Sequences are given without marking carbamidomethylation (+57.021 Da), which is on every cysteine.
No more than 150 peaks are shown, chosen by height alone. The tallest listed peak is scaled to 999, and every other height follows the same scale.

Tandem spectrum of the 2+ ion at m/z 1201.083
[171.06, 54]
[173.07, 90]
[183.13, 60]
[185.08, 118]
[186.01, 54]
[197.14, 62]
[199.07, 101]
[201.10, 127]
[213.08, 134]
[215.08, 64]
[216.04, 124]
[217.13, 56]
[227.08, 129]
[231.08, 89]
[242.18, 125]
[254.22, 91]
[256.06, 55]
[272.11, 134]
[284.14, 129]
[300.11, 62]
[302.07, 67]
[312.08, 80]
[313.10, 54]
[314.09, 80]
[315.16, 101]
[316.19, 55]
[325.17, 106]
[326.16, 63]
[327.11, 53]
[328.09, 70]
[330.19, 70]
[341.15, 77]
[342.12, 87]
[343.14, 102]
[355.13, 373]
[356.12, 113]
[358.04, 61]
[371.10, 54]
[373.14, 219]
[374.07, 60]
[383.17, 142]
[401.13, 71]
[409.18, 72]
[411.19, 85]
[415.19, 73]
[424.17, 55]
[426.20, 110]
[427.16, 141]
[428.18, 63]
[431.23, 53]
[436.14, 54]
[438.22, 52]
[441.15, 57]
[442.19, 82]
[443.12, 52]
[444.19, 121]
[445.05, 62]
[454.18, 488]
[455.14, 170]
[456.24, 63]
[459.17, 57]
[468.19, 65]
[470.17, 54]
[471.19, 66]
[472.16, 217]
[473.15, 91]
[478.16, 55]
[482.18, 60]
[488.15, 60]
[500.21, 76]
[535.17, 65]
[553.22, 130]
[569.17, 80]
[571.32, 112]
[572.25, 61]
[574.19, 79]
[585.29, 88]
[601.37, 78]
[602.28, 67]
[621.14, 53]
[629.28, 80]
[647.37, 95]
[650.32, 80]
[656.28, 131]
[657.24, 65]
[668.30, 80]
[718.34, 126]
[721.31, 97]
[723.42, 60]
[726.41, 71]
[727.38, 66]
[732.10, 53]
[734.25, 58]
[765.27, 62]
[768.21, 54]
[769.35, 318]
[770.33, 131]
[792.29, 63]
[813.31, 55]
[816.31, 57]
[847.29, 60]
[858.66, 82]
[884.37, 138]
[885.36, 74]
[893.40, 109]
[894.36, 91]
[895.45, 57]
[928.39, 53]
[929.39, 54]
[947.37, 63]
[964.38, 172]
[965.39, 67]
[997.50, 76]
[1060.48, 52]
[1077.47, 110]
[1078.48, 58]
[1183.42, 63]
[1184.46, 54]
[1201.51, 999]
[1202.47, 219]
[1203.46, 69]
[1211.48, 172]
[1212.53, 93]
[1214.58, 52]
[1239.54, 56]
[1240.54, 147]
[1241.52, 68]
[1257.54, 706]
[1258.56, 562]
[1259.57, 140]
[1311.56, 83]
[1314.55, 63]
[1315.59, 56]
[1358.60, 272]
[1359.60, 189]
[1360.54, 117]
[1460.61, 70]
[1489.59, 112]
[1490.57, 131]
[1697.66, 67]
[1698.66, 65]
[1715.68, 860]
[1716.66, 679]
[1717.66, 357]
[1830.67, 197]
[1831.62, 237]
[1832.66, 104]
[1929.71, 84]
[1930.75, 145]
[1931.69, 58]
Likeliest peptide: AAETVVDPEMTPYLDIANQTGR[+10.0083]
Est. probability: 0.99
Other possibilities: n/a
Modified residues: a heavy SILAC label on R22 | Chemical formula: C96[13C]6H163N23[15N]4O37S | Organism: Homo sapiens | Observed mass: 2400.151 Da
Annotated peaks: y1 at 185.08 | y2 at 242.18 | b3 at 272.11 | y3 at 343.14 | b4-H2O at 355.13 | b4-H2O iso1 at 356.12 | b4 at 373.14 | b4 iso1 at 374.07 | a5 at 444.19 | b5-H2O at 454.18 | b5-H2O iso1 at 455.14 | y4 at 471.19 | b5 at 472.16 | b5 iso1 at 473.15 | b6-H2O at 553.22 | b6 at 571.32 | y5 at 585.29 | y11++ at 629.28 | y6 at 656.28 | y6 iso1 at 657.24 | b7-H2O at 668.30 | b8-H2O at 765.27 | y7 at 769.35 | y7 iso1 at 770.33 | y8 at 884.37 | y8 iso1 at 885.36 | y9 at 997.50 | y11-H2O at 1239.54 | y11-NH3 at 1240.54 | b12 at 1241.52 | y11 at 1257.54 | y11 iso1 at 1258.56 | y12 at 1358.60 | y12 iso1 at 1359.60 | y13 at 1489.59 | y15-H2O at 1697.66 | y15 at 1715.68 | y15 iso1 at 1716.66 | y16 at 1830.67 | y16 iso1 at 1831.62 | y17 at 1929.71 | b18 at 1930.75 | b18 iso1 at 1931.69

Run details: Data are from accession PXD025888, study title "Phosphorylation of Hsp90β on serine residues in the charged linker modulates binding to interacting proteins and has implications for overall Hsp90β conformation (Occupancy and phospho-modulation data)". The sample was obtained from Homo sapiens. Spectra were acquired on Orbitrap Fusion. Fragment tolerance: 0.5 m/z.